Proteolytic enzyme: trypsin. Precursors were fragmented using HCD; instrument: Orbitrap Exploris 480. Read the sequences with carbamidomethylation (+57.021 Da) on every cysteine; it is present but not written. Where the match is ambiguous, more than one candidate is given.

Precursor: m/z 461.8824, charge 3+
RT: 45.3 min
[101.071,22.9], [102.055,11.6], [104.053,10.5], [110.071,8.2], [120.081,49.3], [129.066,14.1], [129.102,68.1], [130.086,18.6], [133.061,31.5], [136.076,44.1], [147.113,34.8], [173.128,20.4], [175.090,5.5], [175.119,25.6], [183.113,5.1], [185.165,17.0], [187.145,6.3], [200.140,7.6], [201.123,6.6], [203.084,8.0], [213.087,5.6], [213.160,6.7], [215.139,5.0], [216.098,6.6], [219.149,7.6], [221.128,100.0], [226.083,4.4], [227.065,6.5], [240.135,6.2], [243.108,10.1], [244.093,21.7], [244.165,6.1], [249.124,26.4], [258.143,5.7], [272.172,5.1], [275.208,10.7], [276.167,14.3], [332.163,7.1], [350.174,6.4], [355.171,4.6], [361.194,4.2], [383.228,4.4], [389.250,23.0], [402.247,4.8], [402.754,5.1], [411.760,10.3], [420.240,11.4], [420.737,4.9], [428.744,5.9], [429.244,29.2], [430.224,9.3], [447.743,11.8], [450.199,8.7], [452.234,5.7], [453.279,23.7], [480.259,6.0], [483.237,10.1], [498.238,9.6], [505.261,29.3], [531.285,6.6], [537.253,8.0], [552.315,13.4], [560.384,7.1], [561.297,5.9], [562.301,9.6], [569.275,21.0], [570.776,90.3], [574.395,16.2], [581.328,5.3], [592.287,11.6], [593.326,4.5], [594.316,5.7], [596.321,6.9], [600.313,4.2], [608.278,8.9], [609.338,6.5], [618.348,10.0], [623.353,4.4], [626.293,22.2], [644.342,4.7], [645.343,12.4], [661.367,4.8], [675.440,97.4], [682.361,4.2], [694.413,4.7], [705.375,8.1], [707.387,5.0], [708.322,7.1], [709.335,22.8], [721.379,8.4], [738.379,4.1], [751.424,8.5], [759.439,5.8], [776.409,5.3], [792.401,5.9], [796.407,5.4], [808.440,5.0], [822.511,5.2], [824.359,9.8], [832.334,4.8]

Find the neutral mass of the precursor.
1382.625 Da [(m/z − 1.00728) × 3].

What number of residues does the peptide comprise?
It has 11 residues.

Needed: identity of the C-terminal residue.
R = arginine.

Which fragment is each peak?
175.12 = y1, 276.17 = y2, 389.25 = y3, 552.32 = y4, 623.35 = y5, 738.38 = y6, 447.74 = y7++, 505.26 = y8++, 570.78 = y9++, 244.09 = b2, 832.33 = b7, 626.29 = y10-NH3++, 226.08 = b2-H2O, 227.07 = b2-NH3, 216.10 = a2, 101.07 = imm(Q), 104.05 = imm(M), 136.08 = imm(Y)

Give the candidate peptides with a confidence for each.
DQMDRDAYLTR
Est. probability: 0.99
Probably mixed in: GANIAGFM(ox)K [z=2] - 129.07 = b2, 147.11 = y1, 243.11 = b3, 498.24 = y4, 569.28 = y5, 682.36 = y6, 796.41 = y7